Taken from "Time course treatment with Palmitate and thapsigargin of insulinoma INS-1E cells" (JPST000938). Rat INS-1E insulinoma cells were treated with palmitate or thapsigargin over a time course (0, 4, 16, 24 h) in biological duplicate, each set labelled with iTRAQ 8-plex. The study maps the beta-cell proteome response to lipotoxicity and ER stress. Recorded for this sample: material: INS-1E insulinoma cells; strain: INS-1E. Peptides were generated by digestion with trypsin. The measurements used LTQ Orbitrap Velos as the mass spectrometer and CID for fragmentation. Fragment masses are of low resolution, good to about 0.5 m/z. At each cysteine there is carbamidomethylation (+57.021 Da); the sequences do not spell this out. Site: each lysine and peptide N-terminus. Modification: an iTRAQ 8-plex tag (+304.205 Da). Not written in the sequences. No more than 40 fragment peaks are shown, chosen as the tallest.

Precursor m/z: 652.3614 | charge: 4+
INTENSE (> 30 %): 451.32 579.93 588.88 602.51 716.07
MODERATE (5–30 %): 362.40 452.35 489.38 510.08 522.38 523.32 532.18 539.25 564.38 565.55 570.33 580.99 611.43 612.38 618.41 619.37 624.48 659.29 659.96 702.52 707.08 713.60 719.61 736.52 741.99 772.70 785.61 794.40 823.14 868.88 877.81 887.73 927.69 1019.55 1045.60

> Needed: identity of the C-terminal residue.
Lysine, i.e. K.

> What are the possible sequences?
GPCTLETLINPSPSVVDAK [confident]

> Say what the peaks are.
y1	451.32
y2	522.38
y4	736.52
y7	1019.55
y9++	602.51
y10++	659.29
y11++	716.07
y12++	772.70
y13++	823.14
y14++	887.73
b1	362.40
b8++	588.88
b10++	702.52
b12++	794.40
y11-H2O++	707.08
b7-H2O	1045.60
b11-H2O++	741.99
b12-H2O++	785.61
y1 isotope	452.35

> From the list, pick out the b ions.
b1, b8, b10 and b12.